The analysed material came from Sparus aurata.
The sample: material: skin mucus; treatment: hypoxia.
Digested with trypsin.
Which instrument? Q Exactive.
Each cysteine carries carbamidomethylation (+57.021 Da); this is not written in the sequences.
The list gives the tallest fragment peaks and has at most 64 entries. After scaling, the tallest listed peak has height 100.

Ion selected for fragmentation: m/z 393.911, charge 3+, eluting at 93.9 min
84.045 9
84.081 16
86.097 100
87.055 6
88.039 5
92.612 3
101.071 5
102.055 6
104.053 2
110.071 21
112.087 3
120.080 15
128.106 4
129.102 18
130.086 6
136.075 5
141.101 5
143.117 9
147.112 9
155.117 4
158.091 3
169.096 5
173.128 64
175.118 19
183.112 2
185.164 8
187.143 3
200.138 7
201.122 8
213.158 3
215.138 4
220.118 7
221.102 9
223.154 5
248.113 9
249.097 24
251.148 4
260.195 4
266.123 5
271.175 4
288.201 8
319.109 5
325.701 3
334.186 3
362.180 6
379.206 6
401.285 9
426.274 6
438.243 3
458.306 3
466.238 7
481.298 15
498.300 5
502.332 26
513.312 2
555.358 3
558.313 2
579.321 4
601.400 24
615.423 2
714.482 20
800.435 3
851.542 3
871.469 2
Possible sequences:
1. SLQHIVTLLR (0.99)
Molecular formula: C53H94N16O14
Theoretical neutral mass: 1178.7135 Da
Order not shown by the fragments: S1-L2
Identified fragments:
86.10 imm. L/I
173.13 a2
502.33 y4
601.40 y5
110.07 imm. H
714.48 y6
175.12 y1
481.30 y8-H2O++
84.05 imm. Q-NH3
401.29 y3
288.20 y2
185.16 int IV-CO
201.12 b2
466.24 b4
426.27 y7++
379.21 int LQH
101.07 imm. Q
266.12 int QH
223.15 int HI-CO
215.14 int TL
271.18 y2-NH3
579.32 b5
251.15 int HI
158.09 y1-NH3
851.54 y7
213.16 int IV
187.14 int TL-CO
112.09 imm. R-NH3
438.24 a4
183.11 b2-H2O